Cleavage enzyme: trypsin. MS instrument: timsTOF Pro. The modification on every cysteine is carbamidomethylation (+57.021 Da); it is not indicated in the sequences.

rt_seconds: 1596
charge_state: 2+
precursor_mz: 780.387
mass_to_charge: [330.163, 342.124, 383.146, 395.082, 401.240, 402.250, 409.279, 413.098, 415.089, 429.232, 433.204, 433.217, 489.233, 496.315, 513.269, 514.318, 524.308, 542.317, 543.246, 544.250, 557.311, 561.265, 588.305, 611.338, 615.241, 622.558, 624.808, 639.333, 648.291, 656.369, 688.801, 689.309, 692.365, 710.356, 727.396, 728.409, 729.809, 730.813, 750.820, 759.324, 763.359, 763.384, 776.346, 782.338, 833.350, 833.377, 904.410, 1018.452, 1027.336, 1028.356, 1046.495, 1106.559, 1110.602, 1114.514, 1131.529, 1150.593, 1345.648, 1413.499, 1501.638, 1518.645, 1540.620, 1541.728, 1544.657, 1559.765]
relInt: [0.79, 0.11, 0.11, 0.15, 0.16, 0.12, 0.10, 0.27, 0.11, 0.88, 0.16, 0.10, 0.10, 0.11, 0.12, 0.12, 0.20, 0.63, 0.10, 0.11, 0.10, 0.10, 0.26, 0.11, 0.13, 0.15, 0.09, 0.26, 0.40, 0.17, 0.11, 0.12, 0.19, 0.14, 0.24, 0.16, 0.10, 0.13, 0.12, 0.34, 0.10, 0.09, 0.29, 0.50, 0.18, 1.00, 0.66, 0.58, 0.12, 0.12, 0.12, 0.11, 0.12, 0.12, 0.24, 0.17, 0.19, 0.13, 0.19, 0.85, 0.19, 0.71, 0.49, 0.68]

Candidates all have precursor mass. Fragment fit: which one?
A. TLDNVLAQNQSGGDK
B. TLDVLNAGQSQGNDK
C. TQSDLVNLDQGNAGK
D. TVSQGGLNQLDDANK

B (TLDVLNAGQSQGNDK).

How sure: 99%
Identified fragments: 833.377 = y8; 429.232 = b4; 330.163 = b3; 1559.765 = p; 904.410 = y9; 542.317 = b5; 1018.452 = y10; 648.291 = y6; 759.324 = y7-NH3; 776.346 = y7; 639.333 = b6-NH3; 727.396 = b7; 1131.529 = y11; 524.308 = b5-H2O; 1345.648 = y13; 656.369 = b6; 401.240 = a4; 433.204 = y4; 1114.514 = y11-NH3; 543.246 = y5-H2O; 561.265 = y5